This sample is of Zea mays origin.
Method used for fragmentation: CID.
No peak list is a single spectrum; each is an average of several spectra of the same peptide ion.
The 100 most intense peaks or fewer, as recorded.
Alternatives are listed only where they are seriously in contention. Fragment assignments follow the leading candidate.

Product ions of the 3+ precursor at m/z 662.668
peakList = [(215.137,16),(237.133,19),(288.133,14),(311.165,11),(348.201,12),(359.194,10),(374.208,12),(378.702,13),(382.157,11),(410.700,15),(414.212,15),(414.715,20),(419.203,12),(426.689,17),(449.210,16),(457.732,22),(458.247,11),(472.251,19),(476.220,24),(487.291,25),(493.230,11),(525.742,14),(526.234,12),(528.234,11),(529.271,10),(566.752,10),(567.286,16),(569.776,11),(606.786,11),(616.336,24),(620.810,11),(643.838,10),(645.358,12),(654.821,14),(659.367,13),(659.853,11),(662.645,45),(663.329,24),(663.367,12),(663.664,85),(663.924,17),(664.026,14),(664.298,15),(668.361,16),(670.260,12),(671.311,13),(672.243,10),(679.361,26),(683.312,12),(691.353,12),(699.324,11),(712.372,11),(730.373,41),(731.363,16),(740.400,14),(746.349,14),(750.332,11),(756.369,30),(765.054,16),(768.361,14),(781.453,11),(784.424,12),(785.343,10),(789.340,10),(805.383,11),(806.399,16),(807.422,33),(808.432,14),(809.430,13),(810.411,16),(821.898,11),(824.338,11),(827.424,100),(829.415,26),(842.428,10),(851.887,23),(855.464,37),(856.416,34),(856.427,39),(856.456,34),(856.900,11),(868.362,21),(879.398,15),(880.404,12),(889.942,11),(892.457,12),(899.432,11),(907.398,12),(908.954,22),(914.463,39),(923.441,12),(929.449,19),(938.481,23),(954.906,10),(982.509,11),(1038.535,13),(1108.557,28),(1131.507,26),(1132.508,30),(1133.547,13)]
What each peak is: 827.42 (y7), 730.37 (y6), 914.46 (y8), 855.46 (b9), 856.46 (b9 isotope), 1132.51 (y10 isotope), 1131.51 (y10), 487.29 (y4), 616.34 (y5), 851.89 (y16 2+), 457.73 (y8 2+), 472.25 (b5), 414.21 (y7 2+), 288.13 (int(MGV)), 671.31 (y12-NH3 2+), 374.21 (y3), 606.79 (y11-H2O 2+), 699.32 (y13-H2O 2+), 899.43 (y17-H2O 2+), 712.37 (y6-H2O)
Candidate peptides:
  VALMGVGQVGC[+57.0215]SPNELAQR: 99%
Modifications: carbamidomethylation on C11
Elemental formula: C82H140N26O27S2
Monoisotopic mass: 1984.9823 Da
Matched intensity: 28%
Stretches of unproven order: V1-L3, M4-G5, V6-V9, G10-C11, A17-R19